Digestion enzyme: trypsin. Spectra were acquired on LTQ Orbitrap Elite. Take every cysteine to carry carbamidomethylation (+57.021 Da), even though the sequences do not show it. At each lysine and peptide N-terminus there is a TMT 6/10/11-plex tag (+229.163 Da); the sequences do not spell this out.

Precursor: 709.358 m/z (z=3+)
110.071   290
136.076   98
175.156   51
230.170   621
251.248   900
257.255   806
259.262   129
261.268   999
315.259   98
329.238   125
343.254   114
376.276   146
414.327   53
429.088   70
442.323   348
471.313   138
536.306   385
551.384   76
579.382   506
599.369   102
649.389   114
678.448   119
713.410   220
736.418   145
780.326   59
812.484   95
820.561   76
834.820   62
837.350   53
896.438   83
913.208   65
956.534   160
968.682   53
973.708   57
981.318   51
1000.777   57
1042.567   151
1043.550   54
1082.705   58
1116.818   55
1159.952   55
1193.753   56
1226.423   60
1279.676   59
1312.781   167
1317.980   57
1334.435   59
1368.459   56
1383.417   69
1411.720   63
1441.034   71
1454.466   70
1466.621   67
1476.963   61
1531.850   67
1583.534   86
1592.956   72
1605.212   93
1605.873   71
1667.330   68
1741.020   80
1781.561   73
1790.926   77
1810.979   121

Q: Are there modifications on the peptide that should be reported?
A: No.

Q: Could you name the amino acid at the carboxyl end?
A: K, that is, lysine.

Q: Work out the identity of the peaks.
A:
intact tag	230.17
b(3)	579.38
y(2)	536.31
b(2)	442.32
imm H	110.07
b(6)	956.53
y(1)	376.28
y(4)	736.42
b(1)	329.24
b(4)	678.45
y(3)	649.39
imm Y	136.08
a(3)	551.38
a(2)	414.33

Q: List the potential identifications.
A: VLHVYDCNCSICK
Estimated probability: 0.99